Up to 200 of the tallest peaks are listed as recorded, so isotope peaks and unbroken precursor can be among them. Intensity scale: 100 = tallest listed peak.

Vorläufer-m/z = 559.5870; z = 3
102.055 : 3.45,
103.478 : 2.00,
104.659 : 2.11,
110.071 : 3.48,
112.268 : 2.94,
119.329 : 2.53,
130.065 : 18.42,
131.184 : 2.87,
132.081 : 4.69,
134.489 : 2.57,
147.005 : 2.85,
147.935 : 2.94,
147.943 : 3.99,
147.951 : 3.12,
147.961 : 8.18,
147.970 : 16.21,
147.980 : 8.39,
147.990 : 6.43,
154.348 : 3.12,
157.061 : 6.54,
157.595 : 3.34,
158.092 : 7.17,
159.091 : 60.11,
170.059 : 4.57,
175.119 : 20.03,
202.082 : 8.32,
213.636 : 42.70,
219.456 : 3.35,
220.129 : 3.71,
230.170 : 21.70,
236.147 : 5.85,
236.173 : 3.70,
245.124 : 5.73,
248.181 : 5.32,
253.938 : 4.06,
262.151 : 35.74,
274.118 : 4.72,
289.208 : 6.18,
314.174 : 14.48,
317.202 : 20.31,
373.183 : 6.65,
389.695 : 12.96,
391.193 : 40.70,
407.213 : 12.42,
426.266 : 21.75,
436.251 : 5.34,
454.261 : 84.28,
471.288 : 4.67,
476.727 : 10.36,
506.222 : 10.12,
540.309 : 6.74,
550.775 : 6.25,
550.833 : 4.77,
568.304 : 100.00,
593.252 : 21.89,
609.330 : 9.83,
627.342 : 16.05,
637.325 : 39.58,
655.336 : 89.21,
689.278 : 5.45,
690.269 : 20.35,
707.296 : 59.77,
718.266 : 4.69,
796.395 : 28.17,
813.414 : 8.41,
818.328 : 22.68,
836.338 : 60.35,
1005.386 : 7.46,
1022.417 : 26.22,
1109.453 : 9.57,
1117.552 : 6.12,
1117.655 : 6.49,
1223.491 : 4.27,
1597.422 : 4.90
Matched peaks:
175.119,y1 +R
262.151,y2 +S
391.193,y3 +E
506.222,y4 +D
593.252,y5 +S
707.296,y6 +N
836.338,y7 +E
1022.417,y8 +W
1109.453,y9 +S
1223.491,y10 +N
317.202,b1 +(tmt)-S
454.261,b2 +H
568.304,b3 +N
655.336,b4 +S
158.092,y1-NH3
245.124,y2-NH3
373.183,y3-H2O
689.278,y6-H2O
690.269,y6-NH3
818.328,y7-H2O
1005.386,y8-NH3
436.251,b2-H2O
637.325,b4-H2O
476.727,b6-H2O²⁺
289.208,a1
426.266,a2
540.309,a3
627.342,a4
202.082,int(NS)
274.118,int(SW)
102.055,E immonium
110.071,H immonium
159.091,W immonium
230.170,whole tag
Top hit: (tmt)-SHNSWENSDESR
Reliability: 99%
Elemental formula: C65[13C]4H102N21[15N]O27 | Error: +0.1 ppm | Share of listed intensity explained: 74% | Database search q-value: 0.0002 | Species: Canis lupus

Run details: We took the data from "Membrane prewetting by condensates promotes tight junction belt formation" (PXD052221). Sample organism: Canis lupus familiaris. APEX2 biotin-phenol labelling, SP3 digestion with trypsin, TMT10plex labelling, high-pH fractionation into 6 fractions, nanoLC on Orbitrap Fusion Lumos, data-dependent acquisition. Sample details: strain: MDCK-II. Protein cleavage by trypsin. The peptides were measured on Orbitrap Fusion Lumos.